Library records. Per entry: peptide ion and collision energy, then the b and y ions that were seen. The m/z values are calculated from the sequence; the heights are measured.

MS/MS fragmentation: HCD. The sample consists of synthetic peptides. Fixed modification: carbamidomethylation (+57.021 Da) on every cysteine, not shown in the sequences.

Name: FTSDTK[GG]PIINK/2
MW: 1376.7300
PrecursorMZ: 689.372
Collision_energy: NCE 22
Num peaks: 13
147.113 7 y1
249.123 26 b2
261.156 38 y2
374.240 16 y3
565.314 100 y9²⁺
584.377 78 y5
615.838 34 y10²⁺
794.368 29 b6
826.515 12 y6
927.562 19 y7
1042.589 13 y8
1117.589 22 b9
1129.621 60 y9

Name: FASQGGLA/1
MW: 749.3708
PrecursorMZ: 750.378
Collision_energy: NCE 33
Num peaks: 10
203.139 12 y2
219.113 100 b2
306.145 25 b3
317.182 14 y4
434.203 17 b4
445.241 18 y5
491.225 11 b5
532.273 19 y6
548.246 16 b6
661.330 12 b7

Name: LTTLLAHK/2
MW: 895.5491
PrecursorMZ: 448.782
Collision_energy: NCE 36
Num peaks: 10
147.113 26 y1
215.139 46 b2
284.172 100 y2
316.187 10 b3
355.209 54 y3
429.271 4 b4
468.293 55 y4
581.377 31 y5
682.425 46 y6
783.472 30 y7

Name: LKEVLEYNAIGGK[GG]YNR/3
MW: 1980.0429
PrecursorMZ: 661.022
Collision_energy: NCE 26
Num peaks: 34
175.119 3 y1
242.186 13 b2
289.162 4 y2
347.685 4 y4²⁺
371.229 7 b3
376.196 6 y5²⁺
404.707 17 y6²⁺
452.225 10 y3
461.249 14 y7²⁺
470.297 6 b4
495.269 8 b8²⁺
496.767 4 y8²⁺
530.787 12 b9²⁺
553.789 2 y9²⁺
583.381 5 b5
587.329 1 b10²⁺
635.320 5 y10²⁺
694.363 4 y4
699.842 4 y11²⁺
712.424 7 b6
751.385 15 y5
756.384 6 y12²⁺
805.918 4 y13²⁺
808.406 100 y6
870.439 9 y14²⁺
875.487 5 b7
921.490 18 y7
934.487 2 y15²⁺
989.530 5 b8
992.527 7 y8
1060.567 21 b9
1106.570 4 y9
1173.651 3 b10
1269.633 2 y10

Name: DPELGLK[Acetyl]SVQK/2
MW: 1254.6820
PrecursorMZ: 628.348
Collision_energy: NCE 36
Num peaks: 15
147.113 9 y1
213.087 54 b2
275.171 22 y2
342.130 100 b3
374.240 18 y3
455.214 7 b4
461.272 39 y4
512.235 9 b5
570.835 1 y10²⁺
625.319 5 b6
631.377 33 y5
744.461 15 y6
801.483 92 y7
914.567 34 y8
1043.609 13 y9

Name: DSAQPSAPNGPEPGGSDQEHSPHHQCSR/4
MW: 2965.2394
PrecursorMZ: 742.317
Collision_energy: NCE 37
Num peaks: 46
175.119 6 y1
203.066 25 b2
262.151 4 y2
274.103 19 b3
344.153 6 y5²⁺
402.162 11 b4
412.683 9 y6²⁺
422.182 12 y3
461.209 13 y7²⁺
468.206 5 y11³⁺
499.215 1 b5
504.725 6 y8²⁺
550.240 21 y4
554.566 2 y14³⁺
573.255 10 y9²⁺
586.247 1 b6
605.924 25 y16³⁺
637.776 4 y10²⁺
657.284 5 b7
681.289 1 y18³⁺
687.299 32 y5
700.296 2 y19³⁺
701.805 10 y11²⁺
759.319 7 y12²⁺
770.662 9 y21³⁺
794.341 4 y22³⁺
802.835 4 y13²⁺
823.351 2 y23³⁺
824.358 9 y6
831.345 11 y14²⁺
855.702 2 y24³⁺
859.856 21 y15²⁺
868.380 2 b9
908.382 100 y16²⁺
921.411 59 y7
925.401 2 b10
972.904 3 y17²⁺
1008.443 25 y8
1021.430 10 y18²⁺
1049.941 14 y19²⁺
1106.962 4 y20²⁺
1145.502 11 y9
1155.489 8 y21²⁺
1274.544 4 y10
1402.603 4 y11
1815.758 2 y16

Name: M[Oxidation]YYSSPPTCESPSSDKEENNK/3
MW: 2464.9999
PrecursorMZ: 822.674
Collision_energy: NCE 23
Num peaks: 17
311.106 33 b2
474.169 32 b3
504.241 1 y4
561.201 5 b4
574.265 5 y10²⁺
617.781 5 y11²⁺
648.233 4 b5
761.379 2 y6
762.318 1 y13²⁺
861.368 8 y15²⁺
909.894 100 y16²⁺
953.410 30 y17²⁺
996.926 55 y18²⁺
1078.458 46 y19²⁺
1147.523 5 y10
1159.990 4 y20²⁺
1234.555 2 y11

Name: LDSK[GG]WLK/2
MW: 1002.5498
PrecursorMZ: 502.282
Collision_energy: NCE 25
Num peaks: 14
147.113 64 y1
229.118 50 b2
260.197 15 y2
316.150 4 b3
372.687 4 b5²⁺
388.227 22 y5²⁺
429.229 4 b6²⁺
446.276 19 y3
558.288 7 b4
688.414 13 y4
744.367 16 b5
775.446 100 y5
857.452 39 b6
890.473 100 y6

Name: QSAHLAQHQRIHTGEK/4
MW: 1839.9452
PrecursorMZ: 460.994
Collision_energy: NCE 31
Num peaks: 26
147.113 57 y1
216.098 3 b2
276.155 8 y2
333.177 21 y3
369.200 28 y9³⁺
420.738 14 y7²⁺
424.194 7 b4
434.225 45 y4
435.565 36 y11³⁺
473.260 49 y12³⁺
484.767 63 y8²⁺
518.946 62 y13³⁺
537.278 5 b5
542.625 24 y14³⁺
553.297 100 y9²⁺
565.620 35 b15³⁺
571.283 31 y5
571.636 37 y15³⁺
608.315 30 b6
617.326 47 y10²⁺
635.842 8 b11²⁺
652.845 93 y11²⁺
684.367 3 y6
709.387 53 y12²⁺
777.916 8 y13²⁺
968.527 5 y8

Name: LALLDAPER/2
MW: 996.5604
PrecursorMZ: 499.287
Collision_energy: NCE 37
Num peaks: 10
175.119 18 y1
185.128 51 b2
298.213 13 b3
304.162 1 y2
401.214 16 y3
472.251 100 y4
587.278 63 y5
700.362 41 y6
813.446 30 y7
884.484 14 y8

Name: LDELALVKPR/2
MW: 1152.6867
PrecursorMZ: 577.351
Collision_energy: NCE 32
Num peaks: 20
175.119 4 y1
229.118 50 b2
272.172 23 y2
306.713 5 y5²⁺
342.232 13 y6²⁺
358.161 72 b3
398.774 16 y7²⁺
400.267 35 y3
463.295 22 y8²⁺
471.245 11 b4
499.335 57 y4
520.809 21 y9²⁺
542.282 16 b5
612.419 71 y5
655.366 5 b6
683.456 100 y6
754.435 1 b7
796.540 29 y7
925.583 21 y8
1040.610 15 y9

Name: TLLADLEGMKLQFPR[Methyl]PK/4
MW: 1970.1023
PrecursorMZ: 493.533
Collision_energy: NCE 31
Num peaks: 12
215.139 58 b2
328.223 6 b3
511.335 39 y4
514.324 11 y8²⁺
608.355 73 y10²⁺
658.404 22 y5
672.876 63 y11²⁺
729.419 32 y12²⁺
786.462 28 y6
786.932 100 y13²⁺
822.451 58 y14²⁺
899.546 35 y7